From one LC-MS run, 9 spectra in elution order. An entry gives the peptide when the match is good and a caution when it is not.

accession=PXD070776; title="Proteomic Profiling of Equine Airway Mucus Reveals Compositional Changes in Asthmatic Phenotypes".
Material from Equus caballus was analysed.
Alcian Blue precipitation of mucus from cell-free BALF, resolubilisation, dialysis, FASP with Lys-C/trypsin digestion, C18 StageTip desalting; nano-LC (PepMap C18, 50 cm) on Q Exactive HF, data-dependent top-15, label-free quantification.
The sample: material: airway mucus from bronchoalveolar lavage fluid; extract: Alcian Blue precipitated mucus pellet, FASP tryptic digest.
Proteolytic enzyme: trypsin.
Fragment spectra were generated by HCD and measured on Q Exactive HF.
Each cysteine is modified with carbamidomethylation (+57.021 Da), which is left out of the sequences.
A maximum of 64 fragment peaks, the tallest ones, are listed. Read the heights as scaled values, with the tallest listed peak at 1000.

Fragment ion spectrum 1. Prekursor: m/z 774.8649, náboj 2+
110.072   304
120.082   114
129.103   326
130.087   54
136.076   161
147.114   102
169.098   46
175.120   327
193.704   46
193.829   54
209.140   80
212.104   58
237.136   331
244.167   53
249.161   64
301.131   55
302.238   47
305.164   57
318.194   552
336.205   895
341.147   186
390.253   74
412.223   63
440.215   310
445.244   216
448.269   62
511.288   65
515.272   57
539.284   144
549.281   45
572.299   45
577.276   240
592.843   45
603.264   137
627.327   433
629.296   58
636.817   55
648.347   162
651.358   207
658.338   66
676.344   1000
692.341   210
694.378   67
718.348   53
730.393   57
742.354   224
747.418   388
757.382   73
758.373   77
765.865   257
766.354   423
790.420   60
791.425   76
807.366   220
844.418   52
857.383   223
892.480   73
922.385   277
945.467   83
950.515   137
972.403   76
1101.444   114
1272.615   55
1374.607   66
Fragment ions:
y1 175.120
y5 627.327
y6 742.354
y7 857.383
y8 972.403
y9 1101.444
b3 448.269
b5 692.341
b6 807.366
b7 922.385
b11 1374.607
y2-NH3 305.164
precursor-NH3^2 766.354
imm(F) 120.082
imm(Y) 136.076
Putative IDs: {"YKREN[+0.9840]DDFASFR": 0.99}

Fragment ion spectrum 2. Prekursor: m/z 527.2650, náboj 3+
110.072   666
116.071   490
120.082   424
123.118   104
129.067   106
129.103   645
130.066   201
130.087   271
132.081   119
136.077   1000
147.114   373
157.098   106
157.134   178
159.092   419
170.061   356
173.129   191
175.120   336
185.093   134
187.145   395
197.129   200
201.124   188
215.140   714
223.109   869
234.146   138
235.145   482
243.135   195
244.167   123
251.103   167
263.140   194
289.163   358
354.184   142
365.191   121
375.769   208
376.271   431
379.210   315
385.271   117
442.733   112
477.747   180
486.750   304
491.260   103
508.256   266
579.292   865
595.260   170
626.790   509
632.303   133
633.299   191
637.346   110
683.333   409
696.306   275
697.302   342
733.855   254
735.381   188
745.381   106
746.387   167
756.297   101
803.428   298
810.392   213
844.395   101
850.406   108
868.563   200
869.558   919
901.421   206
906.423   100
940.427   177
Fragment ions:
y1 175.120
y3 379.210
y4 508.256
y5 579.292
y7 735.381
y8 850.406
b5^2 365.191
b6 844.395
b7 901.421
imm(F) 120.082
imm(W) 159.092
Putative IDs: {"RKWEEDGVAEGFR picked at isotope +1": 0.98}

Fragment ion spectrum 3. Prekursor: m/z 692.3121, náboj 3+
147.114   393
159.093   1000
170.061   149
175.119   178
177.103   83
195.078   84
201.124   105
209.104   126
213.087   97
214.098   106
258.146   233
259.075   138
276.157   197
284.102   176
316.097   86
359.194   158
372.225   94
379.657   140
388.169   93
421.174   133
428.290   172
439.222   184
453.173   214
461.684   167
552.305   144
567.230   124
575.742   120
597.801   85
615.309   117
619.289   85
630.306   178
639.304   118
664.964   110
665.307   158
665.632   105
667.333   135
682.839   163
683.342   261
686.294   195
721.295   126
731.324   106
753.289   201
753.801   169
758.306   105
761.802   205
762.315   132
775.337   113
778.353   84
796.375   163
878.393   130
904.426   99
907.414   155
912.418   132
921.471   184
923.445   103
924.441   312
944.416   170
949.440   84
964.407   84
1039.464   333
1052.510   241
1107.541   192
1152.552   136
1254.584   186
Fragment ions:
y1 147.114
y2 276.157
y3 439.222
y4 552.305
y5 667.333
y6 796.375
y7 924.441
y8 1039.464
y9 1152.552
y15^2 944.416
b4 567.230
b6 775.337
b6^2 388.169
b7^2 461.684
b9^2 575.742
b12^2 761.802
b15^2 964.407
y2-H2O 258.146
y7-NH3 907.414
y14-H2O^2 878.393
y15-CH4SO^2 912.418
b2-NH3 284.102
b6-NH3 758.306
b6-NH3^2 379.657
b7-NH3^2 453.173
b12-NH3^2 753.289
precursor-NH3^3 686.294
internal HA 209.104
imm(W) 159.093
Putative IDs: {"WNEHAHM[+15.9949]IDQEDLYEK picked at isotope +1": 0.99}

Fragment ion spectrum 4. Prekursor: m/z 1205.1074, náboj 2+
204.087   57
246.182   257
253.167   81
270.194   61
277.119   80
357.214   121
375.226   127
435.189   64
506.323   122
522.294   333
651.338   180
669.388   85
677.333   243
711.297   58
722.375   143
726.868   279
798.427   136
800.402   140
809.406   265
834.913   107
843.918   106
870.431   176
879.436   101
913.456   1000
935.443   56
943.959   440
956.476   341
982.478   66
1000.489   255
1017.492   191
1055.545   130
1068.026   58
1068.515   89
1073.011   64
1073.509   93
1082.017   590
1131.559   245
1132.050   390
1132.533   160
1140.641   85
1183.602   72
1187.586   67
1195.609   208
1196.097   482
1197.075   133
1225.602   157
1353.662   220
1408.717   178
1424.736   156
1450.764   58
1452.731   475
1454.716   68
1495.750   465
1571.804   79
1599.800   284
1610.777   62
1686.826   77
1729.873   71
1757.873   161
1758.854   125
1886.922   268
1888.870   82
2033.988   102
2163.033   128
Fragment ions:
y2 246.182
y3 375.226
y4 522.294
y5 651.338
y6 722.375
y7 809.406
y8 956.476
y9 1055.545
y10 1183.602
y12 1408.717
y13 1495.750
y14 1610.777
b2 270.194
b4 506.323
b5 669.388
b6 798.427
b7 913.456
b8 1000.489
b10 1225.602
b11 1353.662
b11^2 677.333
b12 1452.731
b12^2 726.868
b13 1599.800
b13^2 800.402
b14 1686.826
b14^2 843.918
b15 1757.873
b15^2 879.436
b16 1886.922
b16^2 943.959
b17 2033.988
b17^2 1017.492
b18 2163.033
b18^2 1082.017
b19^2 1131.559
y3-H2O 357.214
b2-NH3 253.167
b8-H2O 982.478
b14-H2O^2 834.913
b15-H2O^2 870.431
b16-NH3^2 935.443
b18-H2O^2 1073.011
b18-NH3^2 1073.509
a12 1424.736
a13 1571.804
a15 1729.873
precursor-NH3^2 1196.097
internal EF 277.119
internal FSAE 435.189
Putative IDs: {"IRVHYEDSPQQVFSAEFEVK picked at isotope +1": 0.99}

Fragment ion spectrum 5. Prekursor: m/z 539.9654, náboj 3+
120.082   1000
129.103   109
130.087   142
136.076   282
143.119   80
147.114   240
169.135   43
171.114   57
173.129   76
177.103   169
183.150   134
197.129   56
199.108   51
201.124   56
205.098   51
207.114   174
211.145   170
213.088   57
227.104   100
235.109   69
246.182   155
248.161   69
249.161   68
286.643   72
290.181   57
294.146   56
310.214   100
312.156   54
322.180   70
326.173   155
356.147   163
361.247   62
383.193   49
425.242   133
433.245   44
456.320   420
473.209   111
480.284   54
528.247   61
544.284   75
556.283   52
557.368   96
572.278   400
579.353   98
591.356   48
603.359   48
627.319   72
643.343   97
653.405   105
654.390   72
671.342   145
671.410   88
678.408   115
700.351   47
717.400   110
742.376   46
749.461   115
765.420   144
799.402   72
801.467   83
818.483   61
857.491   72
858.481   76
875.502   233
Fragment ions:
y1 147.114
y2 246.182
y4 456.320
y5 557.368
y6 671.410
y7 818.483
y8 875.502
b2 197.129
b3 310.214
b4 425.242
b5 572.278
b6 671.342
b7 742.376
b8 799.402
y1-H2O 129.103
y1-NH3 130.087
y6-H2O 653.405
y6-NH3 654.390
y8-H2O 857.491
y8-NH3 858.481
a2 169.135
a5 544.284
internal VA-CO 143.119
internal VA 171.114
internal GF-CO 177.103
internal PL-CO 183.150
internal TP 199.108
internal GF 205.098
internal PL 211.145
internal PLD 326.173
internal PLDM[+15.9949] 473.209
imm(F) 120.082
Putative IDs: {"VPLDM[+15.9949]VAGFNTPLVK picked at isotope +1": 0.98}

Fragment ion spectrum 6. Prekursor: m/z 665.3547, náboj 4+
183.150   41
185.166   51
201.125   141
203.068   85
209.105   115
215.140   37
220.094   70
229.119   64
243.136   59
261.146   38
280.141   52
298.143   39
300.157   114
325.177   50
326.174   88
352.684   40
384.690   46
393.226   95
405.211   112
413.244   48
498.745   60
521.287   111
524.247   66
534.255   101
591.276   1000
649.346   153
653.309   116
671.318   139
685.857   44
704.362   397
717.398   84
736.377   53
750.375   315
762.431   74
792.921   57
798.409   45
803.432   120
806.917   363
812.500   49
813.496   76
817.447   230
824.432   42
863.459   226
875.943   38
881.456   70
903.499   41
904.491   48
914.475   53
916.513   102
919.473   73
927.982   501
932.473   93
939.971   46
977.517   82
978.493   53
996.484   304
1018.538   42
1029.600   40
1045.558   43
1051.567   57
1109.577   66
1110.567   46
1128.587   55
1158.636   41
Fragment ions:
y3 405.211
y4 534.255
y5 591.276
y6 704.362
y6^2 352.684
y7 803.432
y8 932.473
y9 1045.558
y10 1158.636
b2 209.105
b3 280.141
b4 393.226
b5 521.287
b5^2 261.146
b6 649.346
b6^2 325.177
b7 762.431
b12^2 685.857
b13^2 750.375
b14^2 806.917
b15^2 863.459
b16^2 927.982
b17^2 977.517
y15-NH3^2 875.943
y16-NH3^2 939.971
b10-H2O 1128.587
b14-NH3^2 798.409
b16-NH3^2 919.473
internal EV-CO 201.125
internal EL-CO 215.140
internal EV 229.119
internal EL 243.136
internal LGE 300.157
Putative IDs: {"HAALQQLQQQSHELLEVLGETER picked at isotope +1": 0.99}

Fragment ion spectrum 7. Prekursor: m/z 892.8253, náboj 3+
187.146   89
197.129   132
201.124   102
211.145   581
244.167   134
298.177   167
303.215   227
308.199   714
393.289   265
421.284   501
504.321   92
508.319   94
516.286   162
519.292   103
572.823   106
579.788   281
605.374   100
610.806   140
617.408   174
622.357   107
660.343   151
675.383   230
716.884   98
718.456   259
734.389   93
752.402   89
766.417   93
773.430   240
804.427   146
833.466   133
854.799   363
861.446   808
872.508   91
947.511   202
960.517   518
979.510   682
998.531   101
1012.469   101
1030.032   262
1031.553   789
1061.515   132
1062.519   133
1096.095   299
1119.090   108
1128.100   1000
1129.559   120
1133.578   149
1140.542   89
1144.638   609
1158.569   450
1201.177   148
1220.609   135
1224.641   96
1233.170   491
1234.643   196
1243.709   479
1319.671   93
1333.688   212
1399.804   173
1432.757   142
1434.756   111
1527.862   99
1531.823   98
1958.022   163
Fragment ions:
y2 303.215
y4 519.292
y6 675.383
y7 804.427
y8 861.446
y9 960.517
y10 1031.553
y10^2 516.286
y11 1144.638
y11^2 572.823
y12 1243.709
y12^2 622.357
y14 1399.804
y16 1527.862
y20 1958.022
y20^2 979.510
y21^2 1030.032
y23^2 1128.100
y25^2 1233.170
y26^3 854.799
b2 211.145
b3 308.199
b4 421.284
b6 617.408
b7 718.456
b14 1333.688
b15 1432.757
b16 1531.823
y23-H2O^2 1119.090
y25-NH3^2 1224.641
a4 393.289
internal PV 197.129
internal VT 201.124
internal PVT 298.177
internal PPLPV 504.321
internal PLPVT 508.319
Putative IDs: {"LPPLPVTP[+15.9949]GMEGAGVVIAVGEGVTDRK picked at isotope +1": 0.55, "LPPLPVTPGM[+15.9949]EGAGVVIAVGEGVTDRK picked at isotope +1": 0.40}

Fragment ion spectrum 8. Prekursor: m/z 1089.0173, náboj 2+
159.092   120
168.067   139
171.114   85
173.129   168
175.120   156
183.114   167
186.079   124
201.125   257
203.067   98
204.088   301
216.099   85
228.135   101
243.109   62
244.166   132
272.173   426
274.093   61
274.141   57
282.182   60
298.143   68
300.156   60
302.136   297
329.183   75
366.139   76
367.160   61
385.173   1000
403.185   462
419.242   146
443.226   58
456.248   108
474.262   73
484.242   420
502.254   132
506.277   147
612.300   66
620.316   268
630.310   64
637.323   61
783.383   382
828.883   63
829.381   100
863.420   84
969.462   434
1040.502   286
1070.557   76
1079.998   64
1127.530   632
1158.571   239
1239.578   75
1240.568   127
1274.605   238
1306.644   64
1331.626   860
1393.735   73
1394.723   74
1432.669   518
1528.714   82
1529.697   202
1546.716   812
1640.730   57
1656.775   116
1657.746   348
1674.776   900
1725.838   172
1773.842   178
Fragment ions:
y1 175.120
y2 272.173
y3 419.242
y4 506.277
y5 620.316
y6 783.383
y7 969.462
y8 1040.502
y9 1127.530
y10 1274.605
y11 1331.626
y12 1432.669
y13 1546.716
y14 1674.776
y15 1773.842
b2 203.067
b3 302.136
b4 403.185
b5 502.254
b6 630.310
y13-H2O 1528.714
y13-NH3 1529.697
y14-H2O 1656.775
y14-NH3 1657.746
y14-H2O^2 828.883
y14-NH3^2 829.381
b4-H2O 385.173
b5-H2O 484.242
b6-H2O 612.300
a3 274.141
a5 474.262
precursor-NH3^2 1079.998
internal VT-CO 173.129
internal VT-H2O 183.114
internal VT 201.125
internal NT 216.099
internal VQ 228.135
internal QN 243.109
internal TVQ 329.183
internal TVQN 443.226
imm(W) 159.092
Putative IDs: {"SDVTVQNTGFSAWYNSFPR picked at isotope +1": 0.99}

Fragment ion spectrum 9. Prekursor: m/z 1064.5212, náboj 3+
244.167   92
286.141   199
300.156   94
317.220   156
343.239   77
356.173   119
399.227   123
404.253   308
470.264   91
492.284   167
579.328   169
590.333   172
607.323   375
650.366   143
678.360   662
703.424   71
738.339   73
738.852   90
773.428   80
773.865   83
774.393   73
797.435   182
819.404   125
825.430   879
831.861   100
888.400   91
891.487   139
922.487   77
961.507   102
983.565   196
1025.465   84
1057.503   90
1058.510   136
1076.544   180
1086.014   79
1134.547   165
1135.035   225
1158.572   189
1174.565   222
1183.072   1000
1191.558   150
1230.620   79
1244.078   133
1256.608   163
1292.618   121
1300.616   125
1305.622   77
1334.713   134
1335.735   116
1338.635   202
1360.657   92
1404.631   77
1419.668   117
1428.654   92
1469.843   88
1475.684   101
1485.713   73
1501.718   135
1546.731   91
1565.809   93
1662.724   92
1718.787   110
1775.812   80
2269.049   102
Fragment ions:
y3 317.220
y4 404.253
y5 590.333
y6 703.424
y8 961.507
y10 1191.558
y11 1338.635
y12 1475.684
y12^2 738.339
y13 1546.731
y13^2 773.865
y15 1718.787
y20^2 1086.014
y21^2 1134.547
y22^2 1183.072
y23^2 1256.608
y25^2 1360.657
b3 286.141
b4 399.227
b5 470.264
b6 607.323
b7 678.360
b8 825.430
b9 922.487
b11 1076.544
b13 1230.620
b21^2 1057.503
b24^2 1244.078
b25^2 1300.616
y9-H2O 1058.510
y22-NH3^2 1174.565
b27-NH3^2 1428.654
a6 579.328
a7 650.366
a8 797.435
internal HAF 356.173
Putative IDs: {"DGLLAHAFPPGPGIQGDAHFDDEELWSLGK picked at isotope +2": 0.99}